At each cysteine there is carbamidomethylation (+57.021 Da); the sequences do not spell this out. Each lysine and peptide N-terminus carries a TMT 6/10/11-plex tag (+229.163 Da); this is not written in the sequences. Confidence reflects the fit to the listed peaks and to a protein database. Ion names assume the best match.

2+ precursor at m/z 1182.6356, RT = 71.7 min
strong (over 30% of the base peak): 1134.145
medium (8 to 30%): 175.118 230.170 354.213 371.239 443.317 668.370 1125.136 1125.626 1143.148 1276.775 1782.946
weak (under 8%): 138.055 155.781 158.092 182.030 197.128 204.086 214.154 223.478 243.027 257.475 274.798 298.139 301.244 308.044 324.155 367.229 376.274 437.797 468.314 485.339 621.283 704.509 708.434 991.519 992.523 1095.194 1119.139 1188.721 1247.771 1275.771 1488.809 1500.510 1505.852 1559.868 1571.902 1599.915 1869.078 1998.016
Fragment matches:
- y1, 175.118
- y3, 371.239
- y6, 668.370
- y9, 991.519
- b2, 485.339
- y1-NH3, 158.092
- y3-NH3, 354.213
- b2-NH3, 468.314
- b5-H3PO4, 708.434
- b12-H3PO4, 1275.771
- a1, 301.244
- EPA internal, 298.139
- PPE internal, 324.155
- PPEPAE internal, 621.283
- whole tag, 230.170
- y9 isotope, 992.523
Leading candidate: VRPGS(ph)ALAAAVAPPEPAEPVR
ID confidence: probable, 90%
PTMs: phosphorylation on S5
Chemical formula: C99[13C]4H172N28[15N]O32P
Mass error: +0.0 ppm
Backbone bonds with an ion: 5 of 20
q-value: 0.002
Source protein: G protein-regulated inducer of neurite outgrowth 1 (GPRIN1, Q7Z2K8)
Residues whose order the peaks leave open: V1-R2, P3-A12, P13-E15, P16-E18, P19-V20

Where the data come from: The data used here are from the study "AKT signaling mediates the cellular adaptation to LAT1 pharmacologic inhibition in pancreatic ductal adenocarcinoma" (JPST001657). organism=Homo sapiens. Protease for the digest: trypsin. The measurements were made on Q Exactive.